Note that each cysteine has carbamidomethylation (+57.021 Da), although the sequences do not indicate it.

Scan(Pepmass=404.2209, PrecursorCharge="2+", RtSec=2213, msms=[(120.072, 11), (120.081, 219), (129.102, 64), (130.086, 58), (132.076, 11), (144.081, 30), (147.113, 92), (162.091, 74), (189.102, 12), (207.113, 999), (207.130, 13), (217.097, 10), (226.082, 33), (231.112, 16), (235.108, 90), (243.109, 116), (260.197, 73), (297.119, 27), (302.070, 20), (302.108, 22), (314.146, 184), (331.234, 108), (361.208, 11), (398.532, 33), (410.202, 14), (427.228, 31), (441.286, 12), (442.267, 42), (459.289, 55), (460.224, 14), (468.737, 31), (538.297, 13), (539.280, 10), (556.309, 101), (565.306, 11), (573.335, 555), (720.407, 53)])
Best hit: SFNQALK
Chance of being right: 0.99
Mods: none
Intensity explained: 87%
Bonds covered: 6 of 6
Measured neutral mass: 806.427 Da
Residues whose order the peaks leave open: none
Identified fragments:
120.081: imm. F
129.102: y1-H2O
130.086: y1-NH3
147.113: y1
207.113: a2
217.097: b2-H2O
235.108: b2
243.109: internal NQ
260.197: y2
314.146: internal NQA
331.234: y3
427.228: internal NQAL
442.267: y4-NH3
459.289: y4
556.309: y5-NH3
573.335: y5
720.407: y6

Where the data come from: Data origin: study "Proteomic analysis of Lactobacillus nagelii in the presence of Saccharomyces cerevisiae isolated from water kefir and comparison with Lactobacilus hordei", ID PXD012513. The sample: organism: Liquorilactobacillus hordei; strain: TMW 1.1822; material: whole culture cells; treatment: none (single culture); time: 10 hour; medium: water kefir medium. Proteolysis was carried out with trypsin. Mass spectrometer Q Exactive HF, fragmentation HCD.